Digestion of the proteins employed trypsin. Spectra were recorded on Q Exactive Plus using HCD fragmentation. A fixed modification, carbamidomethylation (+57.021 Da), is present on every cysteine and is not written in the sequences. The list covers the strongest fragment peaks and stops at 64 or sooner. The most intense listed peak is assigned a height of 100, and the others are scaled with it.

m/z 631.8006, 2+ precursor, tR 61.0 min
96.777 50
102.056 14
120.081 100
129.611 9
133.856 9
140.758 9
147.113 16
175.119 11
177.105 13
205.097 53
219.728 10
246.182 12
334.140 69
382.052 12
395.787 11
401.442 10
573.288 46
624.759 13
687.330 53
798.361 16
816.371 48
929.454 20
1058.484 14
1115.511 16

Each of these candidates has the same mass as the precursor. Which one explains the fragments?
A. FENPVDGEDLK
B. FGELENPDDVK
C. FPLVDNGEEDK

B, namely FGELENPDDVK.

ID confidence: confident
Assignments: 102.06 [imm. E]; 120.08 [imm. F]; 147.11 [y1]; 177.11 [a2]; 205.10 [b2]; 246.18 [y2]; 334.14 [b3]; 573.29 [y5]; 687.33 [y6]; 798.36 [y7-H2O]; 816.37 [y7]; 929.45 [y8]; 1058.48 [y9]; 1115.51 [y10]